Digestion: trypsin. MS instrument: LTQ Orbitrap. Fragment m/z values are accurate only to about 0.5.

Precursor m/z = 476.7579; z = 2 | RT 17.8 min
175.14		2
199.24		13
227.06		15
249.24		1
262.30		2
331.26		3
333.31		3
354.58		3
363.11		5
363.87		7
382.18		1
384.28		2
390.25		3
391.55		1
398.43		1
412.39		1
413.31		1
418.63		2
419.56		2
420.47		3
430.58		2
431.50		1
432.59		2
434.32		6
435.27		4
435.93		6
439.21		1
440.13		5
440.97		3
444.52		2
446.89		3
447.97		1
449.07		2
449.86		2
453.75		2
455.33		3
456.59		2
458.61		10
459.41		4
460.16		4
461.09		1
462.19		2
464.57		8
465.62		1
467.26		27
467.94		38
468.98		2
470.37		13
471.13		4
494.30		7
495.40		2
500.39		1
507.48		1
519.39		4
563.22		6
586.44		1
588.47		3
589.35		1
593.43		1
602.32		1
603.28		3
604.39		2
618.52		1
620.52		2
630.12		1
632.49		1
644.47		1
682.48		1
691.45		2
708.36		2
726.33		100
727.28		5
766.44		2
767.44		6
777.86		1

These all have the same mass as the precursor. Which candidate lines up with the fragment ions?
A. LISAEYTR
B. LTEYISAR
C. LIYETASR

C, peptide LIYETASR. Matched b and y ions per candidate: 6 for A, 5 for B and 13 for C.

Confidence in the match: high
Fragment matches: a2+ (199.24); b2+ (227.06); y2+ (262.30); y3+ (333.31); b3+ (390.25); y4+ (434.32); p-H2O++ (467.94); b4+ (519.39); y5+ (563.22); b6+ (691.45); y6-H2O+ (708.36); y6+ (726.33); y6+ isotope (727.28)